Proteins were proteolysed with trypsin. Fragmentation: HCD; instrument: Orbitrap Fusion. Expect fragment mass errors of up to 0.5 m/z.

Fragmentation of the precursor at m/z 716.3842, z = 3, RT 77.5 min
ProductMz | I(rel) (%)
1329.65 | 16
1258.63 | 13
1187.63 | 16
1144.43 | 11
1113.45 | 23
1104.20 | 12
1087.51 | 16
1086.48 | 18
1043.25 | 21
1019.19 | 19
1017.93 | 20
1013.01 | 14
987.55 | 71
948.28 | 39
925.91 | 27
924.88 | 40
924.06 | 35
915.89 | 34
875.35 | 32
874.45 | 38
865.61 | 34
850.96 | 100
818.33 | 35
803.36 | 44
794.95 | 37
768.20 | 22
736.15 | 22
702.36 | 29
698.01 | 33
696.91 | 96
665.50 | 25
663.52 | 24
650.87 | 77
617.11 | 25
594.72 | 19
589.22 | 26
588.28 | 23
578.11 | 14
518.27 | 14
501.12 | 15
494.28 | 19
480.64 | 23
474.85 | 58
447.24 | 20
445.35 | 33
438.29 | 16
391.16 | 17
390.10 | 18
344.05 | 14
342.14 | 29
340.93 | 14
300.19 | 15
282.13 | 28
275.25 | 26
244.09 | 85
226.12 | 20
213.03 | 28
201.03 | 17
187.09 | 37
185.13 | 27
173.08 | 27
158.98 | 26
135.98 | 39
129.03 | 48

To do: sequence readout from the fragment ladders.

In neutral form, the 3+ precursor at m/z 716.3842 has a mass of 2146.131 Da.

y-ion ladder, read starting at the C-terminus, from H2O plus a proton (19.018):
y2 275.25: +256.23 = tentatively K/Q + K/Q
y3 390.10: +114.85 = D
y4 518.27: +128.17 = K/Q
y5 589.22: +70.95 = A
y6 702.36: +113.14 = L/I
y7 803.36: +101.00 = T
y8 874.45: +71.09 = A
y9 987.55: +113.10 = L/I
y10 1086.48: +98.93 = V
y11 1187.63: +101.15 = T
y12 1258.63: +71.00 = A
y13 1329.65: +71.02 = A
From the end of the y ladder to the whole peptide (MH+): 817.49 = a stretch of undetermined residues

b series, read from the N-terminus, beginning at a proton (1.007):
b2 201.03: +200.02 = maybe A + E, or C + P, or L/I + S, or T + V; order not shown
b3 300.19: +99.16 = V
b4 447.24: +147.05 = tentatively F, or M(+15.99)
b(n) 818.33: +371.09 = a stretch of undetermined residues

Partial sequence: <gap 200.02>V<gap 147.05><gap 371.09>AATVLATLA(K/Q)D<gap 256.23>. Mass does not tell L from I, so L stands for either.

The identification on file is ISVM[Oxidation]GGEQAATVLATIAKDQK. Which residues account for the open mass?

200.02 Da is IS, whose residues add up to 200.116.
147.05 Da is M[Oxidation], whose residues add up to 147.035.
371.09 Da is GGEQ, whose residues add up to 371.144.
256.23 Da is QK, whose residues add up to 256.154.
Total: 2146.130 Da calculated, 2146.131 Da from the precursor.

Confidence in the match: secure, 99%
Identified fragments:
275.25  y_2+
390.10  y_3+
518.27  y_4+
589.22  y_5+
702.36  y_6+
803.36  y_7+
874.45  y_8+
987.55  y_9+
494.28  y_9++
1086.48  y_10+
1187.63  y_11+
594.72  y_11++
1258.63  y_12+
1329.65  y_13+
665.50  y_13++
850.96  y_17++
924.88  y_18++
1017.93  y_20++
201.03  b_2+
300.19  b_3+
447.24  b_4+
818.33  b_8+
445.35  b_9++
480.64  b_10++
129.03  y_1-H2O+
282.13  b_3-H2O+
173.08  a_2+